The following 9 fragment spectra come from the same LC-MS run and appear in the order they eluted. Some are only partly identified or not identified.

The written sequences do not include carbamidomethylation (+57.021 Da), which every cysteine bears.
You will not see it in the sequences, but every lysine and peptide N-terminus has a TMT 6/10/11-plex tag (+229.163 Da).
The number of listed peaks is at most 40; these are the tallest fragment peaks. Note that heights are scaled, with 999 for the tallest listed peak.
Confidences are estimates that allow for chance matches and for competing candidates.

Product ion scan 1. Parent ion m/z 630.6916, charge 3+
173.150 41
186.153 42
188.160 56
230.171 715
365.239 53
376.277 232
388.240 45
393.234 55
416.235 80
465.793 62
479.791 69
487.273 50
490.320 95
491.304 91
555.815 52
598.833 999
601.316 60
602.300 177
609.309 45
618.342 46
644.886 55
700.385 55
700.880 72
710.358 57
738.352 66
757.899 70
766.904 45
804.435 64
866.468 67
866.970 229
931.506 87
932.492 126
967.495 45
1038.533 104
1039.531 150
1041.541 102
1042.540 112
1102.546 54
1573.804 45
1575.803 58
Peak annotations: 376.28 y1 +K; 491.30 y2 +N[Deamidated]; 932.49 y7; 416.24 b2 +GE; 487.27 b3 +A; 601.32 b4 +N; 479.79 b5++ +K; 700.39 b10++; 757.90 b11++ +N[Deamidated]; 598.83 b8-NH3++; 388.24 a2; 230.17 cleaved tag
Best hit: GEANKPSAADN[Deamidated]K
Confidence in the match: 70%
Other contenders: GEAN[Deamidated]KPSAADNK 25%
The site of the modification is ambiguous.

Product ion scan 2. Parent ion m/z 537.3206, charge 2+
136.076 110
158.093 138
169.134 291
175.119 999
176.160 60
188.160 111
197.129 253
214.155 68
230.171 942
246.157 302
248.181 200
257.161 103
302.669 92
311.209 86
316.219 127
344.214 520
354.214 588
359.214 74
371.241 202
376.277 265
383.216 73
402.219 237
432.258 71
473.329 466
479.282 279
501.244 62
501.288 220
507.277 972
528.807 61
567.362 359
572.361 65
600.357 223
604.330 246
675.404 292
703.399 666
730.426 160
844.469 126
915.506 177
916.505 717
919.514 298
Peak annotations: 175.12 y1 +R; 371.24 y3 +PV; 567.36 y5 +PV; 730.43 y6 +Y; 344.21 b1 +N; 507.28 b2 +Y; 604.33 b3 +P; 703.40 b4 +V; 158.09 y1-NH3; 257.16 y2-NH3; 354.21 y3-NH3; 316.22 a1; 479.28 a2; 675.40 a4; 528.81 precursor-NH3++; 169.13 int PV-CO; 197.13 int PV; 136.08 Y immonium; 230.17 cleaved tag
Best hit: NYPVPVR
Confidence in the match: 98%
Monoisotopic mass: 1072.6232 Da; Mass error: +3.2 ppm; Bond coverage: 5 of 6; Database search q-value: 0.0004

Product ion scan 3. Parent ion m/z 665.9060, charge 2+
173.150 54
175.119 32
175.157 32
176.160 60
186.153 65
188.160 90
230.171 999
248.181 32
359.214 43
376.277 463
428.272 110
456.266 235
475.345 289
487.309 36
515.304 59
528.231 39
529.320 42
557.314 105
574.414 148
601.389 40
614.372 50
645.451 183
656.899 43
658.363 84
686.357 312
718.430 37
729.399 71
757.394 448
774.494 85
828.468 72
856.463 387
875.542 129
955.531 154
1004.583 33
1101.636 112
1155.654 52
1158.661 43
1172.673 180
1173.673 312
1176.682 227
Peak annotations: 376.28 y1 +K; 475.35 y2 +V; 574.41 y3 +V; 645.45 y4 +A; 774.49 y5 +E; 875.54 y6 +T; 1004.58 y7 +E; 456.27 b2 +PE; 557.31 b3 +T; 686.36 b4 +E; 757.39 b5 +A; 856.46 b6 +V; 955.53 b7 +V; 428.27 a2; 529.32 a3; 658.36 a4; 729.40 a5; 828.47 a6; 656.90 precursor-H2O++; 230.17 cleaved tag
Best hit: PETEAVVK
Confidence in the match: 99%
Monoisotopic mass: 1329.7910 Da; Mass error: +4.9 ppm; Bond coverage: 7 of 7; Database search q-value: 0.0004

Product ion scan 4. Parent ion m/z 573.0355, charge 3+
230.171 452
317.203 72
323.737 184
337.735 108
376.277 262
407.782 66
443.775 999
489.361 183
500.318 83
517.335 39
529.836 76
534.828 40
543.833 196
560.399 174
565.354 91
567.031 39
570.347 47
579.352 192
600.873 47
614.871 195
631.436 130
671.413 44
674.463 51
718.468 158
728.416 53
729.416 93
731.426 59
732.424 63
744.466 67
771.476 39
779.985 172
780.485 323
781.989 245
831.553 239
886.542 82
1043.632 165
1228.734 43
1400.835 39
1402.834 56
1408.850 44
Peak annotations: 376.28 y1 +K; 489.36 y2 +L; 560.40 y3 +A; 631.44 y4 +A; 718.47 y5 +S; 831.55 y6 +L; 1043.63 y8 +PD; 317.20 b1 +S; 674.46 b2 +K; 337.74 b2++; 886.54 b4 +PD; 443.78 b4++; 500.32 b5++ +L; 543.83 b6++ +S; 579.35 b7++ +A; 1228.73 b8 +A; 614.87 b8++; 671.41 b9++ +L; 534.83 b6-H2O++; 570.35 b7-H2O++; 567.03 precursor-H2O+++; 230.17 cleaved tag
Best hit: SKPDLSAALK
Confidence in the match: 99%
Monoisotopic mass: 1716.0754 Da; Mass error: +5.4 ppm; Bond coverage: 8 of 9; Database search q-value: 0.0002

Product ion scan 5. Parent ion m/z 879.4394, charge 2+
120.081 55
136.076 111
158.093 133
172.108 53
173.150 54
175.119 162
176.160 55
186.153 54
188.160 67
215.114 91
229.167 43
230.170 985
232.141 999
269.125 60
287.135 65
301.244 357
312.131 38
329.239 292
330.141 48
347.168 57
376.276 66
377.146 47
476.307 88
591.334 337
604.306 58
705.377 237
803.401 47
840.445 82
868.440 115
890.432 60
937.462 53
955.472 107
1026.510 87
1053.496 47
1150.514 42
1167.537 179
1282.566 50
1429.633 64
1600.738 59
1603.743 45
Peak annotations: 175.12 y1 +R; 232.14 y2 +G; 347.17 y3 +D; 604.31 y6 +SAV; 803.40 y8 +AQ; 890.43 y9 +S; 1053.50 y10 +Y; 1167.54 y11 +N; 1282.57 y12 +D; 1429.63 y13 +F; 329.24 b1 +V; 476.31 b2 +F; 591.33 b3 +D; 705.38 b4 +N; 868.44 b5 +Y; 955.47 b6 +S; 1026.51 b7 +A; 158.09 y1-NH3; 215.11 y2-NH3; 330.14 y3-NH3; 1150.51 y11-NH3; 937.46 b6-H2O; 301.24 a1; 840.45 a5; 269.13 int SAQ-H2O; 287.14 int SAQ; 377.15 int FDN; 120.08 F immonium; 136.08 Y immonium; 230.17 cleaved tag
Best hit: VFDNYSAQSAVDGR
Confidence in the match: 99%
Monoisotopic mass: 1756.8583 Da; Mass error: +3.4 ppm; Bond coverage: 11 of 13; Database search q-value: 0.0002

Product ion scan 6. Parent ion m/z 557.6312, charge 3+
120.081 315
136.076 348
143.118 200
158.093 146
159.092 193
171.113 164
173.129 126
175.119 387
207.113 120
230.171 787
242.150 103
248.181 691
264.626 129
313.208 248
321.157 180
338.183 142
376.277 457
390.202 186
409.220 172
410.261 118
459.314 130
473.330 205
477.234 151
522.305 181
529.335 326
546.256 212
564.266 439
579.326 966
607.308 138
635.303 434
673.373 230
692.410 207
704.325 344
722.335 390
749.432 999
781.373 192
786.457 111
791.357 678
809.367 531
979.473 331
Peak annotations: 175.12 y1 +R; 338.18 y2 +Y; 409.22 y3 +A; 522.31 y4 +L; 579.33 y5 +G; 692.41 y6 +L; 749.43 y7 +G; 390.20 b1 +C; 477.23 b2 +S; 564.27 b3 +S; 635.30 b4 +A; 722.34 b5 +S; 809.37 b6 +S; 979.47 b8 +LG; 158.09 y1-NH3; 321.16 y2-NH3; 546.26 b3-H2O; 704.33 b5-H2O; 791.36 b6-H2O; 607.31 a4; 781.37 a6; 143.12 int LG-CO; 171.11 int LG; 242.15 int GLA; 136.08 Y immonium; 230.17 cleaved tag
Best hit: CSSASSLGLGLAYR
Confidence in the match: 99%
Monoisotopic mass: 1669.8660 Da; Mass error: +3.4 ppm; Bond coverage: 13 of 13; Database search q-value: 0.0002

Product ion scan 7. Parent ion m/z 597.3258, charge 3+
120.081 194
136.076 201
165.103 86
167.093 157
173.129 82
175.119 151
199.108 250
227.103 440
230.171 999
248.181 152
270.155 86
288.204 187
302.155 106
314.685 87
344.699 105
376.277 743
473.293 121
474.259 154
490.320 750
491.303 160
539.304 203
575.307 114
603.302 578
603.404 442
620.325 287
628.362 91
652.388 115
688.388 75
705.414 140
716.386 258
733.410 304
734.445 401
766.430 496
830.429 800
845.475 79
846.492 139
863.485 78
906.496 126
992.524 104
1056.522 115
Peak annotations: 376.28 y1 +K; 490.32 y2 +N; 603.40 y3 +L; 734.45 y4 +M; 863.49 y5 +E; 474.26 b2 +PM[Oxidation]; 603.30 b3 +E; 716.39 b4 +I; 830.43 b5 +N; 1056.52 b7 +PE; 473.29 y2-NH3; 845.48 y5-H2O; 539.30 b3-CH4SO; 652.39 b4-CH4SO; 766.43 b5-CH4SO; 992.52 b7-CH4SO; 575.31 a3; 688.39 a4; 199.11 int PE-CO; 227.10 int PE; 230.17 cleaved tag
Best hit: PM[Oxidation]EINPEMLNK
Confidence in the match: 70%
Other contenders: P[Oxidation]MEINPEMLNK 30%
The site of the modification is ambiguous.

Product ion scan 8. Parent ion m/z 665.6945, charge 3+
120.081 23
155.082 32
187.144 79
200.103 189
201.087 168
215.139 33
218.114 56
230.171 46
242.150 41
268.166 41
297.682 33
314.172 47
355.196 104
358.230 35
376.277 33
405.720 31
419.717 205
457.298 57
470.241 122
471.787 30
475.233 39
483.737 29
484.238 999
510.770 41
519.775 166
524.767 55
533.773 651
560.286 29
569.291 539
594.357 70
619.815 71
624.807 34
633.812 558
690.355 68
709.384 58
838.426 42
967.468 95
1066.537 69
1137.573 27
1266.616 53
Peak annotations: 218.11 y2 +QA; 358.23 b1 +Q; 457.30 b2 +V; 594.36 b3 +H; 297.68 b3++; 709.38 b4 +D; 355.20 b4++; 838.43 b5 +E; 419.72 b5++; 967.47 b6 +E; 484.24 b6++; 1066.54 b7 +V; 533.77 b7++; 1137.57 b8 +A; 569.29 b8++; 1266.62 b9 +E; 633.81 b9++; 690.36 b10++ +L; 200.10 y2-H2O; 201.09 y2-NH3; 314.17 y3-NH3; 475.23 b6-H2O++; 524.77 b7-H2O++; 560.29 b8-H2O++; 624.81 b9-H2O++; 187.14 int TL-CO; 215.14 int TL; 242.15 int LQ; 230.17 cleaved tag
Best hit: QVHDEEVAELLATLQA
Confidence in the match: 99%
Monoisotopic mass: 1994.0523 Da; Mass error: +4.7 ppm; Bond coverage: 11 of 15; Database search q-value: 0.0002

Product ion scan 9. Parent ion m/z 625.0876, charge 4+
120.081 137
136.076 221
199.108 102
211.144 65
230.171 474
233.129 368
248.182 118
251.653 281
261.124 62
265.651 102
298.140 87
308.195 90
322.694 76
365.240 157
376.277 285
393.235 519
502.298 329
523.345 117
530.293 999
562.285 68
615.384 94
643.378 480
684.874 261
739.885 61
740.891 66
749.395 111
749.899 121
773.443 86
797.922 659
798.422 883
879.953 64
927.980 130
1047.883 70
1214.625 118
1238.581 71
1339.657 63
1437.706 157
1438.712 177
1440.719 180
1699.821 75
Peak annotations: 376.28 y1 +K; 523.35 y2 +F; 773.44 y4 +SY; 684.87 y9++; 749.40 y10++ +E; 797.92 y11++ +P; 927.98 y13++ +PY; 393.24 b1 +Y; 530.29 b2 +H; 265.65 b2++; 643.38 b3 +L; 365.24 a1; 502.30 a2; 615.38 a3; 211.14 int LP; 233.13 int PY-CO; 261.12 int PY; 298.14 int PEA; 120.08 F immonium; 136.08 Y immonium; 230.17 cleaved tag; 749.90 y10++ isotope; 798.42 y11++ isotope
Best hit: YHLPYPEAIFEISYFK with a sodium ion in place of a proton (+21.982 Da) (unlocalised)
Confidence in the match: 90%

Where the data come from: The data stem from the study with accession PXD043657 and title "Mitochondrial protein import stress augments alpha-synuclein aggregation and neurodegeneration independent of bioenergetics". Organism of origin: Mus musculus. Sample conditions: material: spinal cord, Triton X-100 insoluble fraction; extract: 0.5% Triton X-100 insoluble fraction. Proteins were digested with trypsin. The instrument was Orbitrap Fusion Lumos.